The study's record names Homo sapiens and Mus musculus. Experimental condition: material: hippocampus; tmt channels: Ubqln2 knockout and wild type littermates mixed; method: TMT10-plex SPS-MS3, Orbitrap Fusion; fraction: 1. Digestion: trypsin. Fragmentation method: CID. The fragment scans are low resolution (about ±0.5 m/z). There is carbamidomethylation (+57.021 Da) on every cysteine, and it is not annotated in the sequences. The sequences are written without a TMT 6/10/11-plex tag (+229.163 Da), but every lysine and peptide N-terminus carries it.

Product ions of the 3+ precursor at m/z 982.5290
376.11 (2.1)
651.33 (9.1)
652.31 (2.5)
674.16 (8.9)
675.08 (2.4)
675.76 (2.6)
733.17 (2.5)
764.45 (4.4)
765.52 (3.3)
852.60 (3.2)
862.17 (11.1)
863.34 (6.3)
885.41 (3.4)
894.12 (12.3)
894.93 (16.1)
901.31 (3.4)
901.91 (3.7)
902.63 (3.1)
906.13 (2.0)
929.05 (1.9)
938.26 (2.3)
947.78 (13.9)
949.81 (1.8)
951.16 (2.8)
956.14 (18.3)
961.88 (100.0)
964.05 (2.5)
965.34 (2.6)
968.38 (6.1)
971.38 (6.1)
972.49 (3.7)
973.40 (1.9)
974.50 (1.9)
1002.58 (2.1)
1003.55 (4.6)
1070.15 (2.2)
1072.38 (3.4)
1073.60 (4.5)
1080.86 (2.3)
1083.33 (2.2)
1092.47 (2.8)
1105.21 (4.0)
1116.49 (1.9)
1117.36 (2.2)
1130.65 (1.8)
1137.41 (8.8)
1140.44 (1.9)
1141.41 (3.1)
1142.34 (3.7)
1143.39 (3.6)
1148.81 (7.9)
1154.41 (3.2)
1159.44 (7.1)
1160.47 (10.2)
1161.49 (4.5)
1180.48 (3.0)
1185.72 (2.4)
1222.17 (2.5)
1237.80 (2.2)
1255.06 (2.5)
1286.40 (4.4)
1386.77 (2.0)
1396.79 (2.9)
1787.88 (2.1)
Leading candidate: LETTPSITSPPENTM(ox)VTHLFQK [good, 90%]
Modified residues: oxidation on M15; Elemental formula: C125[13C]8H215N29[15N]2O41S; Theoretical neutral mass: 2944.5622 Da; Error: +1.0 ppm; Matched intensity: 17%; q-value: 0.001; Protein match: Serine/threonine-protein phosphatase 6 regulatory subunit 2 (Ppp6r2, Q8R3Q2); Residues: 430-451; Observed mass: 2944.565 Da
Peak labels:
376.11 (2.1) "y1+"
651.33 (9.1) "y3+"
652.31 (2.5) "y3+ isotope"
674.16 (8.9) "b4+"
675.08 (2.4) "b4+ isotope"
675.76 (2.6) "none"
733.17 (2.5) "none"
764.45 (4.4) "y4+"
765.52 (3.3) "none"
852.60 (3.2) "none"
862.17 (11.1) "none"
863.34 (6.3) "none"
885.41 (3.4) "none"
894.12 (12.3) "y13++"
894.93 (16.1) "none"
901.31 (3.4) "y5+"
901.91 (3.7) "none"
902.63 (3.1) "none"
906.13 (2.0) "none"
929.05 (1.9) "none"
938.26 (2.3) "none"
947.78 (13.9) "none"
949.81 (1.8) "none"
951.16 (2.8) "none"
956.14 (18.3) "none"
961.88 (100.0) "none"
964.05 (2.5) "none"
965.34 (2.6) "none"
968.38 (6.1) "none"
971.38 (6.1) "b7+"
972.49 (3.7) "none"
973.40 (1.9) "none"
974.50 (1.9) "none"
1002.58 (2.1) "y6+"
1003.55 (4.6) "none"
1070.15 (2.2) "none"
1072.38 (3.4) "b8+"
1073.60 (4.5) "none"
1080.86 (2.3) "none"
1083.33 (2.2) "none"
1092.47 (2.8) "none"
1105.21 (4.0) "none"
1116.49 (1.9) "none"
1117.36 (2.2) "none"
1130.65 (1.8) "none"
1137.41 (8.8) "none"
1140.44 (1.9) "none"
1141.41 (3.1) "none"
1142.34 (3.7) "none"
1143.39 (3.6) "none"
1148.81 (7.9) "none"
1154.41 (3.2) "none"
1159.44 (7.1) "b9+"
1160.47 (10.2) "none"
1161.49 (4.5) "none"
1180.48 (3.0) "none"
1185.72 (2.4) "none"
1222.17 (2.5) "none"
1237.80 (2.2) "y20++"
1255.06 (2.5) "none"
1286.40 (4.4) "none"
1386.77 (2.0) "none"
1396.79 (2.9) "none"
1787.88 (2.1) "none"